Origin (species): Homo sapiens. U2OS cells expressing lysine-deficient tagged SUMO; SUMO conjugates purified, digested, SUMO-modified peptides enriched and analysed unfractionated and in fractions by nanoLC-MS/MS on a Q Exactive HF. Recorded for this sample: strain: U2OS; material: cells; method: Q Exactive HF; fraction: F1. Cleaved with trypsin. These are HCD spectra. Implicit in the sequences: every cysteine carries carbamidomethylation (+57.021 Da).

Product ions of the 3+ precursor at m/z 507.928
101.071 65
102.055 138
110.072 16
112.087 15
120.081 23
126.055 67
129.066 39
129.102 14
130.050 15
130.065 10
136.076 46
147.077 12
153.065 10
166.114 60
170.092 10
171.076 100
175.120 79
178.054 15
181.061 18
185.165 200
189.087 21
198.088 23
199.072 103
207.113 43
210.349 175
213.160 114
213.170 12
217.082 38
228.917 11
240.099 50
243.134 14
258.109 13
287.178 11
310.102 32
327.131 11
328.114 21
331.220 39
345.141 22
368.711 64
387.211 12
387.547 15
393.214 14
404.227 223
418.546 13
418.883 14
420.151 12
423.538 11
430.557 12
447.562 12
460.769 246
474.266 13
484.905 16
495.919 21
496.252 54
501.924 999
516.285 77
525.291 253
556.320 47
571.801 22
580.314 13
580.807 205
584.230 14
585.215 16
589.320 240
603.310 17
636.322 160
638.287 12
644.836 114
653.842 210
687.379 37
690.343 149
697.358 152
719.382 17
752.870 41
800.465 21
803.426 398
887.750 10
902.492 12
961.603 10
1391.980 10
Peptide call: QSEQELAYLERR [very high]
Modifications: none; Formula: C64H104N20O23; Calculated mass: 1520.7583 Da; Matched intensity: 64%; Bond coverage: 10 of 11; From protein: RNA-binding protein 6 (RBM6, P78332); Position in protein: 992-1003; Protein's organism: Homo sapiens; Order taken from the database: L9-E10
Fragment matches:
precursor-H2O+++ 501.924
y8++ 525.291
y7++ 460.769
y9++ 589.320
y6++ 404.227
y10++ 653.842
y9-NH3++ 580.807
y11++ 697.358
imm. E 102.055
y10-H2O++ 644.836
b2-NH3 199.072
y1 175.120
y8-H2O++ 516.285
a1 101.071
y5++ 368.711
y2++ 166.114
int(EQ-H2O) 240.099
y4-NH3 556.320
imm. Y 136.076
y2 331.220
int(SE) 217.082
b2-H2O 198.088
b3 345.141
b3-NH3 328.114
int(SE-CO) 189.087
y5-NH3 719.382
b5-NH3 585.215
imm. R-NH3 112.087
y9+++ 393.214
b5-H2O 584.230
int(EL) 243.134
y9-H2O++ 580.314
int(EQ) 258.109
b3-H2O 327.131
y4++ 287.178